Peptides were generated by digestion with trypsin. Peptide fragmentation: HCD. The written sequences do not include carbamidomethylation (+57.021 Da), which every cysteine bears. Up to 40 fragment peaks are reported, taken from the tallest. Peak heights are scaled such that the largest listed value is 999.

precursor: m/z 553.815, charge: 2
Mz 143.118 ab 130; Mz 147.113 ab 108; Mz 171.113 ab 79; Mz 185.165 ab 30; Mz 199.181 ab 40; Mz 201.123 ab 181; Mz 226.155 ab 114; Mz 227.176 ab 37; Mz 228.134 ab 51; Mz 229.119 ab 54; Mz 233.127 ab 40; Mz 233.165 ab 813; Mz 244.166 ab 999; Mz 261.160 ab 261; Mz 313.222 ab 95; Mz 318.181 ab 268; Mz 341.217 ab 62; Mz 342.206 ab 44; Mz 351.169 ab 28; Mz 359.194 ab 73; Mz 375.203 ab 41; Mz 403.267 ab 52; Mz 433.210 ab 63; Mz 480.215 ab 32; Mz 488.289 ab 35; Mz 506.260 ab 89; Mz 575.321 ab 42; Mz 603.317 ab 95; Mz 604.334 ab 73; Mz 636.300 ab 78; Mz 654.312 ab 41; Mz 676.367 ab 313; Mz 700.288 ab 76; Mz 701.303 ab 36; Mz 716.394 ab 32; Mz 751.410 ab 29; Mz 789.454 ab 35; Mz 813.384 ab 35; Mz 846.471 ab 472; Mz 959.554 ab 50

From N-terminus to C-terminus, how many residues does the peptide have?
The peptide is 10 residues long.

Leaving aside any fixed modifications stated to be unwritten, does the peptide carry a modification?
None.

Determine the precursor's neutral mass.
1105.615 Da; that is (m/z − 1.00728) times 2.

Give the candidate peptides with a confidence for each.
FLGIGIFDPK 99%

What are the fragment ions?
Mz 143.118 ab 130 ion internal-LG-CO; Mz 147.113 ab 108 ion y1; Mz 171.113 ab 79 ion internal-LG; Mz 185.165 ab 30 ion none; Mz 199.181 ab 40 ion none; Mz 201.123 ab 181 ion none; Mz 226.155 ab 114 ion y2-H2O; Mz 227.176 ab 37 ion none; Mz 228.134 ab 51 ion internal-GIG; Mz 229.119 ab 54 ion none; Mz 233.127 ab 40 ion none; Mz 233.165 ab 813 ion a2; Mz 244.166 ab 999 ion y2; Mz 261.160 ab 261 ion b2; Mz 313.222 ab 95 ion none; Mz 318.181 ab 268 ion b3; Mz 341.217 ab 62 ion internal-LGIG; Mz 342.206 ab 44 ion none; Mz 351.169 ab 28 ion none; Mz 359.194 ab 73 ion y3; Mz 375.203 ab 41 ion none; Mz 403.267 ab 52 ion none; Mz 433.210 ab 63 ion internal-GIFD; Mz 480.215 ab 32 ion none; Mz 488.289 ab 35 ion b5; Mz 506.260 ab 89 ion y4; Mz 575.321 ab 42 ion none; Mz 603.317 ab 95 ion none; Mz 604.334 ab 73 ion none; Mz 636.300 ab 78 ion none; Mz 654.312 ab 41 ion none; Mz 676.367 ab 313 ion y6; Mz 700.288 ab 76 ion none; Mz 701.303 ab 36 ion none; Mz 716.394 ab 32 ion none; Mz 751.410 ab 29 ion none; Mz 789.454 ab 35 ion y7; Mz 813.384 ab 35 ion none; Mz 846.471 ab 472 ion y8; Mz 959.554 ab 50 ion y9

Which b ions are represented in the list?
b2, b3 and b5.